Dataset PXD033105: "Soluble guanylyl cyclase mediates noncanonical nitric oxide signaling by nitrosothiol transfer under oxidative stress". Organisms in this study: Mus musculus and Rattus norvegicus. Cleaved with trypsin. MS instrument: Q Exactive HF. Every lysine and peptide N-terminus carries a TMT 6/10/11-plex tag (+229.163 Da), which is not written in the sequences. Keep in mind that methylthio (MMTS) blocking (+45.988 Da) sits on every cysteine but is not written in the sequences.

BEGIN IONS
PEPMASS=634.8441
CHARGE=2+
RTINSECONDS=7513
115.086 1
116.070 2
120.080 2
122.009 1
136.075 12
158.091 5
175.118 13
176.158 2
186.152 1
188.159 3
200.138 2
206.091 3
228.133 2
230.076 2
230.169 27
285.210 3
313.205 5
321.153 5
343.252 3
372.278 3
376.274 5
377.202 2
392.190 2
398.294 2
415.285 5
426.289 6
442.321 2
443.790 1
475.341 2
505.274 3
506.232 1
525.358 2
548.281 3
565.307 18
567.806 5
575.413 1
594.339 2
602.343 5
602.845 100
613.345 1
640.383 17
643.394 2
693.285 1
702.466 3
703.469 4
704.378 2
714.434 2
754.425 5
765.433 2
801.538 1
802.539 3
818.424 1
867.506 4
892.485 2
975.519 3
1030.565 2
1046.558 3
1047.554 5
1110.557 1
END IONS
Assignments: 175.12 = y1; 565.31 = y4; 892.49 = y7; 377.20 = b1; 704.38 = b4; 818.42 = b5; 158.09 = y1-NH3; 321.15 = y2-NH3; 548.28 = y4-NH3; 426.29 = b2-CH4SO; 525.36 = b3-CH4SO; 640.38 = b4-CH4SO; 754.43 = b5-CH4SO; 867.51 = b6-CH4SO; 1030.57 = b7-CH4SO; 602.85 = parent-CH4SO^2; 136.08 = immonium Y; 230.17 = tag ion
Ranked matches:
1) M[+15.9949]LVDNLYR | high
Modifications: oxidation on M1
Elemental formula: C53[13C]4H94N13[15N]O16S
Calculated monoisotopic mass: 1267.6797 Da
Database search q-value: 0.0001
From protein: Torsin-3A (Tor3a, Q5M936)
Organism: Rattus norvegicus
Precursor neutral mass: 1267.674 Da